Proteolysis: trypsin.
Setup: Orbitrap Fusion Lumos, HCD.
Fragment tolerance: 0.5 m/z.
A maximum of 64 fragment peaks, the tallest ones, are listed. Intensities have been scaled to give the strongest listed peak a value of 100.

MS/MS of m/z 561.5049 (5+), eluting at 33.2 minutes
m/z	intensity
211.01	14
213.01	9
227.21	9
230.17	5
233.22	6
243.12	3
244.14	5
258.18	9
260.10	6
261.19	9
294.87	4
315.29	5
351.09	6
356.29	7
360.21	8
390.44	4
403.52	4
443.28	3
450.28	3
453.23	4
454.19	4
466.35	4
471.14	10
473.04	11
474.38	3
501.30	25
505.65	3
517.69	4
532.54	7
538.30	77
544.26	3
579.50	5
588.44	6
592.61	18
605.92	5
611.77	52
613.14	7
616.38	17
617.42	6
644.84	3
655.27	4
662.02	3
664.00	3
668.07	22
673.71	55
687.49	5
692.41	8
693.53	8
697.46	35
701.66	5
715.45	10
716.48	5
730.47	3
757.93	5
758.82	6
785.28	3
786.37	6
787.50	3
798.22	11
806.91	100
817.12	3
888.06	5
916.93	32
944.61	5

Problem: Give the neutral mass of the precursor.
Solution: By the relation M = (m/z − 1.00728) × 5, M is 2802.488 Da.

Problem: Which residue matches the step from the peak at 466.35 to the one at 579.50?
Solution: The spacing comes out at 113.15. That corresponds to leucine or isoleucine (L/I), residue mass 113.08.

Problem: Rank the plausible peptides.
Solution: IIEPYVAWGYPNNKTIHDLLYKR (almost certain, 99%)

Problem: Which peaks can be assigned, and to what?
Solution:
227.21 b_2+
356.29 b_3+
453.23 b_4+
466.35 y_3+
473.04 y_7++
538.30 y_13+++
579.50 y_4+
592.61 y_14+++
611.77 y_15+++
616.38 b_5+
617.42 b_5+ M+1
673.71 y_16+++
692.41 y_5+
697.46 b_6-H2O+ or y_17+++
715.45 b_6+
716.48 b_6+ M+1
757.93 y_12++
806.91 y_13++
888.06 y_14++
916.93 y_15++
944.61 y_7+

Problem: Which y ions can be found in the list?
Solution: y3, y4, y5, y7, y12, y13, y14, y15 and y16.

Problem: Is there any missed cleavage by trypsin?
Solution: Missed after K14 and K22; count 2.